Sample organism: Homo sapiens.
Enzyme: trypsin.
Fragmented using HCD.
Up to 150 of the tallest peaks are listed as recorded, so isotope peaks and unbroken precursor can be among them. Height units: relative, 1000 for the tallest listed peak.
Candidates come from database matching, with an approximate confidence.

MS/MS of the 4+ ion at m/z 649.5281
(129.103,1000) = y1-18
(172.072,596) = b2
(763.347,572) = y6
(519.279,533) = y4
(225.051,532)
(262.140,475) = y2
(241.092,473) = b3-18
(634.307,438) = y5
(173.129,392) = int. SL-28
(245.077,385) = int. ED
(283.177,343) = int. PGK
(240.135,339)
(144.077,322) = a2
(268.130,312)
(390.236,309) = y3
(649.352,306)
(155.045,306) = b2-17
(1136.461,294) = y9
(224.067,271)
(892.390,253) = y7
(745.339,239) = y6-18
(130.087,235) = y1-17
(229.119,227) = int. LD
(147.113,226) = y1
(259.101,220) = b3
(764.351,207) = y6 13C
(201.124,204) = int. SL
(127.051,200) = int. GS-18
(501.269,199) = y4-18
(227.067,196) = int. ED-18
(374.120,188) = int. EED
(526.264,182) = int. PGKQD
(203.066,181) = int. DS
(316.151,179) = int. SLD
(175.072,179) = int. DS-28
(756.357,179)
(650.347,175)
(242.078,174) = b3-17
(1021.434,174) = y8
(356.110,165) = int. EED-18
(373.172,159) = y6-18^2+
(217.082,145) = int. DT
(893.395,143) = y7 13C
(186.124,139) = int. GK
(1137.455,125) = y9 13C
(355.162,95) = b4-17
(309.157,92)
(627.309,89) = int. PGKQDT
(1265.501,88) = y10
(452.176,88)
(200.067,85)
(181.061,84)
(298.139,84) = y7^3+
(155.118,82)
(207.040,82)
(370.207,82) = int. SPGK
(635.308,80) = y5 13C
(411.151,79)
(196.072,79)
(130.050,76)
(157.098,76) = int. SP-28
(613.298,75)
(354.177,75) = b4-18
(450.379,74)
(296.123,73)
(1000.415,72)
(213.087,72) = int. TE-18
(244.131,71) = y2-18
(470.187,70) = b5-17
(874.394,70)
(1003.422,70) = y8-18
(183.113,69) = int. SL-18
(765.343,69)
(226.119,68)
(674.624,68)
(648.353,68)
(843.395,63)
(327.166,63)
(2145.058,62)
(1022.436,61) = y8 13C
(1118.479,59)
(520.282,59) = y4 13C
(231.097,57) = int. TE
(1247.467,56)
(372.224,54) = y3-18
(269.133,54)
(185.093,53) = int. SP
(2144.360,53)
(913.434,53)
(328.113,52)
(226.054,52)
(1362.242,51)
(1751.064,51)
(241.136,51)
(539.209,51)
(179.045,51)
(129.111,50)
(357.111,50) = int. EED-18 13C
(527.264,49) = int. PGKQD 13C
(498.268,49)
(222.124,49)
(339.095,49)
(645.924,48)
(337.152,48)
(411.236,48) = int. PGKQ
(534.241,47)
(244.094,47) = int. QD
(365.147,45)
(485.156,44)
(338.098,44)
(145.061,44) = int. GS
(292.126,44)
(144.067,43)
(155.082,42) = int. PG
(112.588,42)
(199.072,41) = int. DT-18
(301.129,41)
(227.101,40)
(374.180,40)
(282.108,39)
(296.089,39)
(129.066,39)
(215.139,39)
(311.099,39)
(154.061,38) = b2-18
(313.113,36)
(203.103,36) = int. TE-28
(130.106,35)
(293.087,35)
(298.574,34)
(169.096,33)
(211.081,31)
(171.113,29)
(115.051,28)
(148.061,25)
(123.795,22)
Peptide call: NGSLDSPGKQDTEEDEEEDEKDK with an M+1 precursor, good
PTMs: none | Elemental formula: C102H160N28O51 | Organism: Homo sapiens | Precursor neutral mass: 2594.083 Da (M+1 peak) | Order not fixed by the main ion series: N1-G2, L4-E13